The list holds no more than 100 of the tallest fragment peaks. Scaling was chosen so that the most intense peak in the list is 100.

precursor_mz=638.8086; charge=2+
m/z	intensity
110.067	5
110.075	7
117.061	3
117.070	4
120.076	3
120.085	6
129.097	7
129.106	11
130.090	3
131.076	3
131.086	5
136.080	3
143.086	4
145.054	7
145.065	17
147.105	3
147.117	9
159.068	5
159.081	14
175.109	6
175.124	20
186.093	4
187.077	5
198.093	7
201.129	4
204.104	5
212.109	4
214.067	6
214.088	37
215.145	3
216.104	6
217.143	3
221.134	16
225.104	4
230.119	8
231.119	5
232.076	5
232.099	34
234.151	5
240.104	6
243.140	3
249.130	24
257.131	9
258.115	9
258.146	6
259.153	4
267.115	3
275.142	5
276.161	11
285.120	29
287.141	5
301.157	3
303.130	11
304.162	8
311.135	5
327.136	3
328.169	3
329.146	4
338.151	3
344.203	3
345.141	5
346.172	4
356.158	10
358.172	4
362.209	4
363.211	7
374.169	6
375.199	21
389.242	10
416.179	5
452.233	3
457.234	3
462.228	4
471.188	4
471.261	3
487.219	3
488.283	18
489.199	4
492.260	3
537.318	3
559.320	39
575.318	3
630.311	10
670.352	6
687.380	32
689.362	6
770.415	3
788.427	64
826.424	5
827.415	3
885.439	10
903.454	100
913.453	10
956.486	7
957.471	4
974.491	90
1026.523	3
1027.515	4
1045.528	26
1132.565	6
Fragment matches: {"y2": 304.162, "y3": 375.199, "y4": 488.283, "y5": 559.320, "y6": 687.380, "y7": 788.427, "y8": 903.454, "y8^2": 452.233, "y9": 974.491, "y10": 1045.528, "y11": 1132.565, "b4": 303.130, "b5": 374.169, "b6": 489.199, "y3-NH3": 358.172, "y4-NH3": 471.261, "y6-NH3": 670.352, "y7-H2O": 770.415, "y8-H2O": 885.439, "y9-H2O": 956.486, "y9-NH3": 957.471, "y10-H2O": 1027.515, "b4-H2O": 285.120, "b5-H2O": 356.158, "b6-H2O": 471.188, "a5": 346.172, "int DTQ": 345.141, "int ADTQ": 416.179}
Hits: {"SGSAADTQALAER": "99%"}
Elemental formula: C50H85N17O22; Bonds covered: 10 of 12; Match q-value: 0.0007; Neutral mass: 1275.603 Da; Order not shown by the fragments: S1-G2, E12-R13

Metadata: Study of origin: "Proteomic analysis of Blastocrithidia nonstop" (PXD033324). Experimental condition: organism: Blastocrithidia nonstop; strain: p57; material: cells; extract: tryptic peptides (FASP). Enzyme: trypsin. These are HCD spectra acquired on LTQ Orbitrap Elite.